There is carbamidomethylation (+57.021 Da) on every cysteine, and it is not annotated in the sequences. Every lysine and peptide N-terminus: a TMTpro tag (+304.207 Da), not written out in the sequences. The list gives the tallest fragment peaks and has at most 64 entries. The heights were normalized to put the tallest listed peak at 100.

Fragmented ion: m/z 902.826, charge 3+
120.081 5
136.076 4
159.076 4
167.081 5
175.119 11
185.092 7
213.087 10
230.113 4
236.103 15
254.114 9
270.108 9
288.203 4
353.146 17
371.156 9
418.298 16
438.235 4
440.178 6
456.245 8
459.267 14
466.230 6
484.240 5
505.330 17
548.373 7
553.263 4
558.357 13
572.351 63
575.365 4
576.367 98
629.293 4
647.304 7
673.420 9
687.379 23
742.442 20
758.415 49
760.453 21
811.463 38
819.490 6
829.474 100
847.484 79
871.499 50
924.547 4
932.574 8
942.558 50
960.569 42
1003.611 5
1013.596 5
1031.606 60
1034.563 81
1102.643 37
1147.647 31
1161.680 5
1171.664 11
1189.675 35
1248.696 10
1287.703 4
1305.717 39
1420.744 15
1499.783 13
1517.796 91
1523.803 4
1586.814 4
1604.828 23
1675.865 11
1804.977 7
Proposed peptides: {"LSAPSSLAASPDGTLYIADLGNIR": 0.99}
Calculated mass: 2705.4560 Da; Bond coverage: 22 of 23; Observed mass: 2705.456 Da
Fragment matches: 175.12 (y1), 288.20 (y2), 459.27 (y4), 572.35 (y5), 687.38 (y6), 758.42 (y7), 871.50 (y8), 1034.56 (y9), 1147.65 (y10), 1248.70 (y11), 1305.72 (y12), 1420.74 (y13), 1517.80 (y14), 1604.83 (y15), 1675.87 (y16), 418.30 (b1), 505.33 (b2), 576.37 (b3), 673.42 (b4), 760.45 (b5), 847.48 (b6), 960.57 (b7), 1031.61 (b8), 1102.64 (b9), 1189.68 (b10), 1287.70 (y12-18), 1499.78 (y14-18), 1586.81 (y15-18), 558.36 (b3-18), 742.44 (b5-18), 829.47 (b6-18), 942.56 (b7-18), 1013.60 (b8-18), 1171.66 (b10-18), 548.37 (a3), 819.49 (a6), 932.57 (a7), 1003.61 (a8), 1161.68 (a10), 159.08 (int(SA)), 167.08 (int(PS-18)), 185.09 (int(PS)), 213.09 (int(PD)), 230.11 (int(AAS)), 270.11 (int(PDG)), 371.16 (int(ASPD)), 456.25 (int(PSSLA)), 484.24 (int(PDGTL)), 647.30 (int(PDGTLY)), 136.08 (Y immonium)

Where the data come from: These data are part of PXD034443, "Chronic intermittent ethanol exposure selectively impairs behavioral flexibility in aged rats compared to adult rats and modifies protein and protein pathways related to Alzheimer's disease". Organism: Rattus norvegicus. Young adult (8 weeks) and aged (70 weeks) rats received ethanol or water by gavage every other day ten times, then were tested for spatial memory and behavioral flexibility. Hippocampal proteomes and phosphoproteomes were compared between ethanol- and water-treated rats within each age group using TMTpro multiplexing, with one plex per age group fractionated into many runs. Sample details: material: hippocampus; time: aged (70 weeks old at start); tmt mix: ethanol gavage and water gavage rats; fraction: 6. Proteins were subjected to digestion with trypsin. Instrument used: Q Exactive HF.